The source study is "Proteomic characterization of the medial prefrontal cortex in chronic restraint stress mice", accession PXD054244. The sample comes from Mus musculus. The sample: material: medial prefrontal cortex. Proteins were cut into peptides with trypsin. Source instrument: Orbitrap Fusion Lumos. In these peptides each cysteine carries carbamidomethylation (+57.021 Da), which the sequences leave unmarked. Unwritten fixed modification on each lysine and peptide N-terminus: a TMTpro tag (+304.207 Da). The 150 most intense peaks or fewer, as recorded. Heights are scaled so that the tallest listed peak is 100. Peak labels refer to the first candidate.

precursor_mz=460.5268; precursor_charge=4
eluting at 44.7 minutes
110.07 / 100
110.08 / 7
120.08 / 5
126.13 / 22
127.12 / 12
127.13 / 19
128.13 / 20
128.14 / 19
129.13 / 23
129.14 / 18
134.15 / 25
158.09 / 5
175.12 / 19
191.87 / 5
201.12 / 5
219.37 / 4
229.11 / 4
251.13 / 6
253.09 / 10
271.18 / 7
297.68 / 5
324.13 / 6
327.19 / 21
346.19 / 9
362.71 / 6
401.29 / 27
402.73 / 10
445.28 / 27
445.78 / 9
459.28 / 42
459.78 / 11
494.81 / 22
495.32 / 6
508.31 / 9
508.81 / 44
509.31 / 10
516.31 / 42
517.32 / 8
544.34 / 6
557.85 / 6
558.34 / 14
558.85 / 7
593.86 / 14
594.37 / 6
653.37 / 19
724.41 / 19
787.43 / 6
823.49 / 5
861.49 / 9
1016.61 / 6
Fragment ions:
y1: 175.12
y3: 401.29
y4: 516.31
y5: 653.37
y5++: 327.19
y6: 724.41
y6++: 362.71
y7: 823.49
b3++: 346.19
b4++: 402.73
b6: 1016.61
b6++: 508.81
b7++: 558.34
b8++: 593.86
y1-NH3: 158.09
y2-NH3: 271.18
b4-NH3: 787.43
internal-HD: 253.09
immonium H: 110.07
tag reporter: 126.13
tag reporter: 127.12
tag reporter: 127.13
tag reporter: 128.13
tag reporter: 128.14
tag reporter: 129.13
tag reporter: 129.14
tag reporter: 134.15
b6++ isotope: 509.31
y4 isotope: 517.32
b7++ isotope: 558.85
b8++ isotope: 594.37
Possible identities: {"DRDLLVVAHDLIR": "secure, 99%"}
Modified residues: only the fixed ones
Elemental formula: C75[13C]7H140N22[15N]2O23
Calculated monoisotopic mass: 1838.0699 Da
Error: +4.5 ppm
Explained intensity: 75%
Cleavages seen: 8 of 12
Protein: Protein FAM118A (Fam118a, Q91YN1)
Location: 84-96
Neutral mass: 1838.078 Da